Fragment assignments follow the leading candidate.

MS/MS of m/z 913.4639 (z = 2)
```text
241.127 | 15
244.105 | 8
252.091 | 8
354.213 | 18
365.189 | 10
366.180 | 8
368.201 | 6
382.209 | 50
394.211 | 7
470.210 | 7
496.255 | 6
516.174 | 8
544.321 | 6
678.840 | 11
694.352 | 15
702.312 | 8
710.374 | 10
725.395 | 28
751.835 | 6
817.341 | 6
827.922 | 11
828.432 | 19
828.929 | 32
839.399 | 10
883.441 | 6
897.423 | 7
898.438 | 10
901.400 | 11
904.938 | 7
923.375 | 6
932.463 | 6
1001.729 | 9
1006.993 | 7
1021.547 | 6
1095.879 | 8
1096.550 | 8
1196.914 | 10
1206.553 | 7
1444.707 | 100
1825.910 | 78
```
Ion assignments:
y4	496.26
y7 +FEE	901.40
y12	1444.71
y14²⁺ +PL	827.92
b4	382.21
b7 +PFV	725.40
a3	241.13
a4	354.21
precursor-NH3²⁺	904.94
precursor	1825.91
First choice: GNPLPFVSIFEEGTYR
Estimated confidence: 90%
Other candidates: none
Chemical formula: C85H124N20O25
Calculated monoisotopic mass: 1824.9046 Da
Precursor error: +4.7 ppm
Share of listed intensity explained: 54%
Bond coverage: 5 of 15
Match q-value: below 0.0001
Source protein: CarboxypepD_reg-like domain-containing protein (SAMN05444388_103111, A0A1M5KKC6)
Order not shown by the fragments: G1-N2, P3-L4, P5-V7, S8-I9, F10-E12, G13-R16

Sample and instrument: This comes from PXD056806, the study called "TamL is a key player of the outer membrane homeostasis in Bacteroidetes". Biological source: Flavobacterium johnsoniae. Protease used: trypsin. MS instrument: timsTOF Pro.